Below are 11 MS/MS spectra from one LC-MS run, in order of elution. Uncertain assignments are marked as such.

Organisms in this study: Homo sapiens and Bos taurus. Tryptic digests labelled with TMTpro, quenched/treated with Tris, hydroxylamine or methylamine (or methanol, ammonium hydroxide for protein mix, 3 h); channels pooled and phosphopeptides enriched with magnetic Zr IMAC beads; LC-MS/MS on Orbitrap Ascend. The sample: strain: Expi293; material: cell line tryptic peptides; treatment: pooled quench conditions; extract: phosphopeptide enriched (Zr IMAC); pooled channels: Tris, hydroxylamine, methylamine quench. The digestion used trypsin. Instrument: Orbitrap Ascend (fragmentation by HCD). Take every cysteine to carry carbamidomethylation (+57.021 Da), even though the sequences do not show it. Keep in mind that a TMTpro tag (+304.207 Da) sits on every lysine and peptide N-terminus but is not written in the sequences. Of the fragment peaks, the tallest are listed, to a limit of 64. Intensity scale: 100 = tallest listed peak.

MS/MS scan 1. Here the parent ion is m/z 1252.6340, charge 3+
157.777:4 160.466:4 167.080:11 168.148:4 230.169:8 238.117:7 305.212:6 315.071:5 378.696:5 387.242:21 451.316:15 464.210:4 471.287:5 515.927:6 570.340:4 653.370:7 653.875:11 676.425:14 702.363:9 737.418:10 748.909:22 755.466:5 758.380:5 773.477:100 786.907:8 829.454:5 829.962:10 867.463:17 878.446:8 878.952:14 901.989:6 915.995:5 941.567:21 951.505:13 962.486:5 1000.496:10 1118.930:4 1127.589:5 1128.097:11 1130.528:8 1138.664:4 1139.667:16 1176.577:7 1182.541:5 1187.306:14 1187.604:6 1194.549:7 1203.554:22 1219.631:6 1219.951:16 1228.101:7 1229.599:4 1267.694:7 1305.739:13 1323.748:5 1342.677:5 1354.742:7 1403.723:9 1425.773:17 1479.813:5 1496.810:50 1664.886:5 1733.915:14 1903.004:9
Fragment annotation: y1 at 451.316, y3 at 676.425, y4 at 773.477, y4++ at 387.242, y6 at 941.567, y6++ at 471.287, y8 at 1139.667, y8++ at 570.340, y10 at 1403.723, y10++ at 702.363, y14++ at 878.446, y16++ at 962.486, b5 at 1138.664, b6 at 1267.694, b7 at 1354.742, b8 at 1425.773, b9 at 1496.810, b9++ at 748.909, b11 at 1664.886, b14++ at 1000.496, b18++ at 1176.577, y4-H2O at 755.466, y10-H3PO4 at 1305.739, y10-H3PO4++ at 653.370, y12-H3PO4++ at 737.418, y14-H3PO4++ at 829.454, b12-H3PO4 at 1733.915, b12-H3PO4++ at 867.463, b13-H3PO4++ at 915.995, b14-H3PO4++ at 951.505, b18-H3PO4++ at 1127.589, p-H3PO4+++ at 1219.631, whole tag at 305.212, y10-H3PO4++ M+1 at 653.875, y14-H3PO4++ M+1 at 829.962, y14++ M+1 at 878.952, b18-H3PO4++ M+1 at 1128.097
Putative peptide: ASNEKESAAPAS[Phospho]PAPSPAPS[Phospho]PTPAPPQK picked at isotope +1, probability 95%
Observed mass: 3754.880 Da (M+1 peak)
Stretches of unproven order: A1-K5, P10-A11, P13-A14, P15-A18, P19-S20, P21-T22, P23-A24, P26-Q27

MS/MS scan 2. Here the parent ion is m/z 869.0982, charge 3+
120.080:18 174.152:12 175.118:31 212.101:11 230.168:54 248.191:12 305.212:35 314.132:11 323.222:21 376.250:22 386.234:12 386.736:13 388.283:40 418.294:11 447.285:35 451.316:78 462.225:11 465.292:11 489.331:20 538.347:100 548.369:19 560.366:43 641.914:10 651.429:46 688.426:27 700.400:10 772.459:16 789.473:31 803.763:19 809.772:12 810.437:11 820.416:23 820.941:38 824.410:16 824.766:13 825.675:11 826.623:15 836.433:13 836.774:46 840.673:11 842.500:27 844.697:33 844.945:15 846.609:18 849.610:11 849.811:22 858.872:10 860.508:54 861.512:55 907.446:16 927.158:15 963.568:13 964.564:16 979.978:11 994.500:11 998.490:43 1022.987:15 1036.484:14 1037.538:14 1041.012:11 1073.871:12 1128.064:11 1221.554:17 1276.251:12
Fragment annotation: y1 at 451.316, y2 at 538.347, y3 at 651.429, y6 at 963.568, b1 at 376.250, b2 at 447.285, b3 at 560.366, b4 at 688.426, b5 at 789.473, b6 at 860.508, b6-H2O at 842.500, int PES at 314.132, whole tag at 305.212, b6 M+1 at 861.512, y6 M+1 at 964.564
Putative peptide: AALQTAPESADDS[Phospho]PSQLSK picked at isotope +1, probability 60% or AALQTAPES[Phospho]ADDSPSQLSK picked at isotope +1, probability 35%
Observed mass: 2604.273 Da (M+1 peak)

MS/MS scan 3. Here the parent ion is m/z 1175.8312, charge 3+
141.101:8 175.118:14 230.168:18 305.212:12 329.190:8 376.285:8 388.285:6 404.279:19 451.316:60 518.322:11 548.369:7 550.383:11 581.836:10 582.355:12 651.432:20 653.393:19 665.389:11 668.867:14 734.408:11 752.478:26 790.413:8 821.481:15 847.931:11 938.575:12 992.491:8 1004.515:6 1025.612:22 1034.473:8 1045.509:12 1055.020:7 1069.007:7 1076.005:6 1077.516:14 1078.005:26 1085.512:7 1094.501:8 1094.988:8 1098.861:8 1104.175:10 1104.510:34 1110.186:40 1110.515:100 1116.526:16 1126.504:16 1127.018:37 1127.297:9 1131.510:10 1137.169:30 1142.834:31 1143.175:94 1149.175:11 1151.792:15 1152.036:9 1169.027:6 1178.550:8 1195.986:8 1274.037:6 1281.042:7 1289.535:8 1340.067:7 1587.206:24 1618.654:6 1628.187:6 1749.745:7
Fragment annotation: y1 at 451.316, y2 at 550.383, y3 at 651.432, y4 at 752.478, y6 at 938.575, y7 at 1025.612, y8++ at 581.836, y10++ at 668.867, y12++ at 790.413, y13++ at 847.931, y16++ at 1034.473, b1 at 404.279, b2 at 518.322, b3 at 665.389, y17-H3PO4++ at 1076.005, y19-H3PO4++ at 1169.027, b4-H3PO4 at 734.408, b6-H3PO4 at 992.491, b8-H3PO4 at 1178.550, a1 at 376.285, p-H3PO4+++ at 1142.834, whole tag at 305.212, p-H3PO4+++ M+1 at 1143.175
Putative peptide: VNFS[Phospho]EEGET[Phospho]EEDDQDSSHSSVTTVK picked at isotope +1, probability 95%
Observed mass: 3524.472 Da (M+1 peak)
Stretches of unproven order: S4-T9, E10-D12, Q14-D15, S20-V21

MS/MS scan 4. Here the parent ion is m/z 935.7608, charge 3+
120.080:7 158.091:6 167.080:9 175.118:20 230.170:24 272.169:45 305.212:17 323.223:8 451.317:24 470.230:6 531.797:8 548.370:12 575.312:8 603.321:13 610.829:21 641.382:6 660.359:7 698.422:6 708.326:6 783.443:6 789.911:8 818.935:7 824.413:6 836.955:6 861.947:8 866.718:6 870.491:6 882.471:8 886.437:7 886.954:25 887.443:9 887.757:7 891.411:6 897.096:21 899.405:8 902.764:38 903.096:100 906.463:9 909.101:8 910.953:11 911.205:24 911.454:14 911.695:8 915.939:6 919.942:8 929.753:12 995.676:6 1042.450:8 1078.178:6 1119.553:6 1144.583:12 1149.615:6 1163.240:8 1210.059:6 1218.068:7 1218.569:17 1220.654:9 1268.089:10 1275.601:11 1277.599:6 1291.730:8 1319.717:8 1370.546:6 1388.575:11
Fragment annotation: y1 at 175.118, y2 at 272.169, b6++ at 531.797, b7 at 1149.615, b7++ at 575.312, b8 at 1220.654, b8++ at 610.829, b9 at 1319.717, b9++ at 660.359, y1-NH3 at 158.091, y4-H3PO4 at 470.230, y10-H3PO4 at 1042.450, b13-NH3++ at 824.413, b21-H3PO4++ at 1218.068, a9 at 1291.730, p-H3PO4+++ at 902.764, p-NH3+++ at 929.753, whole tag at 305.212, p-H3PO4+++ M+1 at 903.096, b21-H3PO4++ M+1 at 1218.569
Putative peptide: LREVMESAVGNSSGSGQNEES[Phospho]PR picked at isotope +1, probability 80% or LREVMESAVGN[Deamidated]SSGSGQNEES[Phospho]PR, probability 10%
Observed mass: 2804.261 Da (M+1 peak)

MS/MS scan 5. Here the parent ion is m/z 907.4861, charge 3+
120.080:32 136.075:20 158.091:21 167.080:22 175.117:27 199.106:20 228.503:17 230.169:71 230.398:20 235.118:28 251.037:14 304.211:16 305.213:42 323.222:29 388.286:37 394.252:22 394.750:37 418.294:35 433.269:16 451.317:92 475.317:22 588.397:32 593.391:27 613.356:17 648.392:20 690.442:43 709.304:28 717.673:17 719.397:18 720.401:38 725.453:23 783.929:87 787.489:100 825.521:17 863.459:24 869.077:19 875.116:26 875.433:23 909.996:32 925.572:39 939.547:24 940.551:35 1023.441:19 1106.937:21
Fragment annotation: y1 at 451.317, y3 at 593.391, y4 at 690.442, y5 at 787.489, y5++ at 394.252, b1 at 418.294, b2 at 475.317, b3 at 588.397, b4 at 725.453, b6 at 925.572, b11++ at 719.397, whole tag at 305.213, y5++ M+1 at 394.750
Putative peptide: LGLHVTPSNVDQVST[Phospho]PPAAK picked at isotope +1, probability 55% or LGLHVTPSNVDQVS[Phospho]TPPAAK picked at isotope +1, probability 35%
Observed mass: 2719.436 Da (M+1 peak)

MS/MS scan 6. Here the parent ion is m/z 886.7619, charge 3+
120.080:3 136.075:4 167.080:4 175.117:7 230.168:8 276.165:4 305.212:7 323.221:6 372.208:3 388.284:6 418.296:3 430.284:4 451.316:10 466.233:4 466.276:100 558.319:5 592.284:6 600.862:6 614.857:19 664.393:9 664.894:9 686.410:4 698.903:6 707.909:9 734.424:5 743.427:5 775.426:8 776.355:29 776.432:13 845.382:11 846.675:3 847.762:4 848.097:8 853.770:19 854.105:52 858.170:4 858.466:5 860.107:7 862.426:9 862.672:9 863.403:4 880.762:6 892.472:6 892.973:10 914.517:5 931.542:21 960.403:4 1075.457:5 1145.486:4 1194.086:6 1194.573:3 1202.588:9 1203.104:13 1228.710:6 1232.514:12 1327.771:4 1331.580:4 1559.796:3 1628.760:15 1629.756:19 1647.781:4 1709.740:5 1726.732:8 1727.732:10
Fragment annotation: y1 at 175.117, y2 at 276.165, y5 at 592.284, y16 at 1726.732, b1 at 418.296, b5 at 931.542, b5++ at 466.276, b7++ at 558.319, b8 at 1228.710, b8++ at 614.857, b9 at 1327.771, b9++ at 664.393, b10++ at 707.909, b11++ at 743.427, y8-H3PO4 at 845.382, y9-H3PO4 at 960.403, y11-H3PO4 at 1145.486, y12-H3PO4 at 1232.514, y13-H3PO4 at 1331.580, y16-H3PO4 at 1628.760, b3-NH3 at 686.410, b5-NH3 at 914.517, b10-H2O++ at 698.903, b11-H2O++ at 734.424, b14-H3PO4++ at 892.472, p-H3PO4+++ at 853.770, whole tag at 305.212, b9++ M+1 at 664.894, p-H3PO4+++ M+1 at 854.105, b14-H3PO4++ M+1 at 892.973, y16-H3PO4 M+1 at 1629.756, y16 M+1 at 1727.732
Putative peptide: LRELDPSLVSANDS[Phospho]PSGMQTR picked at isotope +1, probability 98%
Observed mass: 2657.264 Da (M+1 peak)
Stretches of unproven order: R2-D5, P6-S7, N12-S16, G17-Q19

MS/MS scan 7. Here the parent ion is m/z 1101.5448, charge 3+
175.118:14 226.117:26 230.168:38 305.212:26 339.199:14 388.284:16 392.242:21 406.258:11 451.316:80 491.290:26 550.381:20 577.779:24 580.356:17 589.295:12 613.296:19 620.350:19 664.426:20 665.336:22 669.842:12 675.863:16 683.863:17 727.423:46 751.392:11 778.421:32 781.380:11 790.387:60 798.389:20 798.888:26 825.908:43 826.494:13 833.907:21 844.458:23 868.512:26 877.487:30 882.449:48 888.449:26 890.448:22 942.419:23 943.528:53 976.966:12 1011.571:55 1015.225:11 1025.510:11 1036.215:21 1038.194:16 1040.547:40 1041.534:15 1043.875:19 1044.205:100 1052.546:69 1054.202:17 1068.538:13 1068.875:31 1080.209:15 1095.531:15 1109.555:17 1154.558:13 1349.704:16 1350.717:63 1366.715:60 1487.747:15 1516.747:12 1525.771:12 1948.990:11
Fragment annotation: y1 at 451.316, y2 at 550.381, y4 at 664.426, y5++ at 406.258, y10 at 1350.717, y10++ at 675.863, b8 at 1349.704, b13++ at 976.966, b9-H2O at 1487.747, p-H2O+++ at 1095.531
Putative peptide: LM[Oxidation]YEHNLQRTACN[Deamidated]MTYGSFGGVK, probability 15% or GHNTLPSPWRDRPM[Oxidation]EESLLLFEAMR, probability 10% or LM[Oxidation]YEHNLQRTACNMTYGSFGGVK picked at isotope +1, probability 5%
Observed mass: 3301.613 Da

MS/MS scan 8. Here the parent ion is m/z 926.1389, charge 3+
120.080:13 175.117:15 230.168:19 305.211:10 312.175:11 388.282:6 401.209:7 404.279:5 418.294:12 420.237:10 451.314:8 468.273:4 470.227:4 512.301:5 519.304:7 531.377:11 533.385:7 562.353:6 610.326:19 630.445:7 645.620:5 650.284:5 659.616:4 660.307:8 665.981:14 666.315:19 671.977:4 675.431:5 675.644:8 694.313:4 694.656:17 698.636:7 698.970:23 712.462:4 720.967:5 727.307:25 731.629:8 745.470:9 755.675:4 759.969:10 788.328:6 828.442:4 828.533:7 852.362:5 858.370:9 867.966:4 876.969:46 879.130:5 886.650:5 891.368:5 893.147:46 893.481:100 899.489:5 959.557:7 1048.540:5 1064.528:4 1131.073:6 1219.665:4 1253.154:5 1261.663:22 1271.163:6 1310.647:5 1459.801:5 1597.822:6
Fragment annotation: y1 at 175.117, y7++ at 610.326, b1 at 418.294, b2 at 531.377, b3 at 630.445, b4 at 745.470, b6 at 959.557, p-H3PO4+++ at 893.147, whole tag at 305.211, p-H3PO4+++ M+1 at 893.481
Putative peptide: LLVDVDESTLS[Phospho]PEEQKER picked at isotope +1, probability 50% or LLVDVDES[Phospho]TLSPEEQKER picked at isotope +1, probability 20% or LLVDVDEST[Phospho]LSPEEQKER picked at isotope +1, probability 5%
Observed mass: 2775.395 Da (M+1 peak)

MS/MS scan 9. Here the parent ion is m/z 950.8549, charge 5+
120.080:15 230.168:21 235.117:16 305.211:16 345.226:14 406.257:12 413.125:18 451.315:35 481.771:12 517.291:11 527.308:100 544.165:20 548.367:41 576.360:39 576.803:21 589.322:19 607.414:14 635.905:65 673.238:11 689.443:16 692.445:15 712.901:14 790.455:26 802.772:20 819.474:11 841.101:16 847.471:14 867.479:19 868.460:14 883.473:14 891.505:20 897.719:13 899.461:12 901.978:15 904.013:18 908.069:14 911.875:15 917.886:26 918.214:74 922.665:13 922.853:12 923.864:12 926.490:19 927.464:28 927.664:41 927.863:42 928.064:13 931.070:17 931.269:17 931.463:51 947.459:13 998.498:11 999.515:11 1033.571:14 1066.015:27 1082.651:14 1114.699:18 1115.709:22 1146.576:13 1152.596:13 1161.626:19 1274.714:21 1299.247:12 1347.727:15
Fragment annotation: y1 at 451.315, y2 at 607.414, y11++ at 790.455, y11+++ at 527.308, y20+++ at 841.101, b1 at 406.257, b3 at 576.360, b4 at 689.443, b6 at 891.505, b8 at 1033.571, b9 at 1161.626, b10 at 1274.714, b17-H3PO4++ at 1066.015, a3 at 548.367, p-H3PO4^5 at 931.070, immonium F at 120.080, whole tag at 305.211, p-H3PO4^5 M+1 at 931.269, p-H3PO4^5 M+2 at 931.463
Putative peptide: TVAISDAAQLPHDYCTT[Phospho]PGGTLFSTT[Phospho]PGGTRIIYDRK picked at isotope +1, probability 20% or TVAISDAAQLPHDYCTT[Phospho]PGGTLFS[Phospho]TTPGGTRIIYDRK picked at isotope +1, probability 10% or TVAISDAAQLPHDYCTT[Phospho]PGGT[Phospho]LFSTTPGGTRIIYDRK picked at isotope +1, probability 5% or TVAISDAAQLPHDYCT[Phospho]TPGGTLFSTT[Phospho]PGGTRIIYDRK picked at isotope +1, probability 5%
Observed mass: 4749.238 Da (M+1 peak)

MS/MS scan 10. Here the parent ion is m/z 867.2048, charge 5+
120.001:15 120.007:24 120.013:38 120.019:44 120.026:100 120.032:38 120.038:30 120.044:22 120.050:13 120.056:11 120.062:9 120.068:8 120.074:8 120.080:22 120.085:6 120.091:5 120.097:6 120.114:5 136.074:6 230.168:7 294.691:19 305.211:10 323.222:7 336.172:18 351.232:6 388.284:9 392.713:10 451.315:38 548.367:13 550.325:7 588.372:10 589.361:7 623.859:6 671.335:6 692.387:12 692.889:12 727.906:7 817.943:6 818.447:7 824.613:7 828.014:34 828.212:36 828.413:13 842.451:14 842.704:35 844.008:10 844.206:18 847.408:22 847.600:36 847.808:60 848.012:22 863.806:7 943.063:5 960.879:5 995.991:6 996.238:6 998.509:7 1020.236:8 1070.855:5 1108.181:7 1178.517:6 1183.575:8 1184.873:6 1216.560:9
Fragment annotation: y1 at 451.315, y2 at 588.372, y2++ at 294.691, y3++ at 351.232, y9++ at 550.325, y10++ at 623.859, y11++ at 692.387, y12++ at 727.906, b3 at 671.335, b3++ at 336.172, b4++ at 392.713, b6 at 998.509, p-H3PO4^5 at 847.408, immonium F at 120.080, whole tag at 305.211, y11++ M+1 at 692.889
Putative peptide: HNDIVDS[Phospho]DS[Phospho]DAEDRGTLSAELTAAHFGGGGGLLHK picked at isotope +1, probability 25% or HNDIVDS[Phospho]DSDAEDRGTLS[Phospho]AELTAAHFGGGGGLLHK picked at isotope +1, probability 20% or HNDIVDSDS[Phospho]DAEDRGTLS[Phospho]AELTAAHFGGGGGLLHK picked at isotope +1, probability 15% or HNDIVDS[Phospho]DSDAEDRGT[Phospho]LSAELTAAHFGGGGGLLHK picked at isotope +1, probability 10%
Observed mass: 4330.988 Da (M+1 peak)

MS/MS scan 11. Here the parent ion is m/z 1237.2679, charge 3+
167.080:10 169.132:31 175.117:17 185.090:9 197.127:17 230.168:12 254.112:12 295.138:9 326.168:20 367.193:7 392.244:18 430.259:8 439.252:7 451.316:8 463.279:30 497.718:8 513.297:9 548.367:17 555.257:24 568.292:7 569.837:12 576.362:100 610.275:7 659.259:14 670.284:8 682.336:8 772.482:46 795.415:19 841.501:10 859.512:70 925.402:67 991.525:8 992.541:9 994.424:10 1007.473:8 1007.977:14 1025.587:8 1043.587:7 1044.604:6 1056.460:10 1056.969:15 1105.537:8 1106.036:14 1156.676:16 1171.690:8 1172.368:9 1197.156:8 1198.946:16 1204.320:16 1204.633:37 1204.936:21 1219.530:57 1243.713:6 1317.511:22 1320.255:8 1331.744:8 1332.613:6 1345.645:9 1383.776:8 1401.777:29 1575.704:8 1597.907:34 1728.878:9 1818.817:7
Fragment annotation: y1 at 175.117, y4 at 555.257, y5 at 670.284, y8 at 925.402, y11 at 1317.511, y11++ at 659.259, y18++ at 1056.460, b1 at 392.244, b2 at 463.279, b3 at 576.362, b5 at 772.482, b6 at 859.512, b8 at 1043.587, b9 at 1156.676, b10 at 1243.713, b12 at 1401.777, b14 at 1597.907, y9-H3PO4 at 994.424, y9-H3PO4++ at 497.718, y11-H3PO4 at 1219.530, y11-H3PO4++ at 610.275, y12-H3PO4 at 1332.613, y14-H3PO4 at 1575.704, y18-H3PO4++ at 1007.473, y20-H3PO4++ at 1105.537, b6-H2O at 841.501, b8-H2O at 1025.587, b12-H2O at 1383.776, a3 at 548.367, int SP-H2O at 167.080, int PV-CO at 169.132, int SP at 185.090, int PV at 197.127, int PVE at 326.168, int PVEI at 439.252, int PVEIE at 568.292, int PVEIEN at 682.336, y18-H3PO4++ M+1 at 1007.977, y18++ M+1 at 1056.969, y20-H3PO4++ M+1 at 1106.036
Putative peptide: SALPVSPSISSAPVPVEIENLPQS[Phospho]PGTDQHDR picked at isotope +1, probability 80% or SALPVSPSISSAPVPVEIEN[Deamidated]LPQS[Phospho]PGTDQHDR, probability 20%
Observed mass: 3708.782 Da (M+1 peak)